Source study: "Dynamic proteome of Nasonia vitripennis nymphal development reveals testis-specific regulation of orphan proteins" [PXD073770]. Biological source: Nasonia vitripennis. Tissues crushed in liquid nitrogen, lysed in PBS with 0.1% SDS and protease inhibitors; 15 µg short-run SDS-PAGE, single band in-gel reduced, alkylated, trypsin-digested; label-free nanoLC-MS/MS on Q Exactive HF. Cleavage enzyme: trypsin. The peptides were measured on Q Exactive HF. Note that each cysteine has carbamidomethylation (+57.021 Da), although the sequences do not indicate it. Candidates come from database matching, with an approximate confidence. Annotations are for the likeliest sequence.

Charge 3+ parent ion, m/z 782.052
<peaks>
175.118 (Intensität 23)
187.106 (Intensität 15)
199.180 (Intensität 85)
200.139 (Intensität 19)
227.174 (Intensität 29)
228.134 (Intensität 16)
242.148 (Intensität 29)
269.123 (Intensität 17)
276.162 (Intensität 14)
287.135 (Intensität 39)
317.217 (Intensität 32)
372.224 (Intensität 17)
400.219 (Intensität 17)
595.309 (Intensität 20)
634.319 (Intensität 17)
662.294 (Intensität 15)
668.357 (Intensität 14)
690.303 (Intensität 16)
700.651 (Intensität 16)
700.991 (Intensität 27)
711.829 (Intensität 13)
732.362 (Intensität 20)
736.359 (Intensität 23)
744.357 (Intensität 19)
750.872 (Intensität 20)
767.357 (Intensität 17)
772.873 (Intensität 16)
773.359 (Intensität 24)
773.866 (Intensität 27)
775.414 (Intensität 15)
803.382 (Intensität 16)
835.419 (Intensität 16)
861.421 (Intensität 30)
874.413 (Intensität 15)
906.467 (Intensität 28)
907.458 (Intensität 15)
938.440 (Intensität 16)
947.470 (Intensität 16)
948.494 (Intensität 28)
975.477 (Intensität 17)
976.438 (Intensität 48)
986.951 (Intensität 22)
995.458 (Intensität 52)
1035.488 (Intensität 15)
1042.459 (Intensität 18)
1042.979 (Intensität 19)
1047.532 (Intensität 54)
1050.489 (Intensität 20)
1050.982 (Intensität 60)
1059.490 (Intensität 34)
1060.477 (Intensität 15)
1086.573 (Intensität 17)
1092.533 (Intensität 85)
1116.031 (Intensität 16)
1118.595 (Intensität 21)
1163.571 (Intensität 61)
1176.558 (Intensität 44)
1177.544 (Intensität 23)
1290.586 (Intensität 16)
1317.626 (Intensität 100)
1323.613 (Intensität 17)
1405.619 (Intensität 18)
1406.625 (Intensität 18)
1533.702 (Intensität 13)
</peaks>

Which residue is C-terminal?
Lysine, i.e. K.

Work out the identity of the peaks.
* 317.217 = y3+
* 595.309 = y5+
* 732.362 = y6+
* 861.421 = y7+
* 976.438 = y8+
* 1176.558 = y10+
* 1290.586 = y11+
* 1405.619 = y12+
* 1533.702 = y13+
* 767.357 = y13++
* 938.440 = y16++
* 995.458 = y17++
* 1059.490 = y18++
* 1116.031 = y19++
* 744.357 = y19+++
* 227.174 = b2+
* 1042.979 = b18++
* 986.951 = y17-NH3++
* 1050.489 = y18-H2O++
* 1050.982 = y18-NH3++
* 199.180 = a2+
* 1406.625 = y12+ isotope

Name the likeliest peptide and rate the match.
ILQNDNIKDNSIDEHYDGIK
Assignment confidence: high
Next best: none in contention
Further peaks fit a co-eluting peptide: ATNLAGEAVNTCTIK (2+), giving b3+ 287.135, b4+ 400.219, y6+ 736.359, y8+ 906.467, y10+ 1092.533, y11+ 1163.571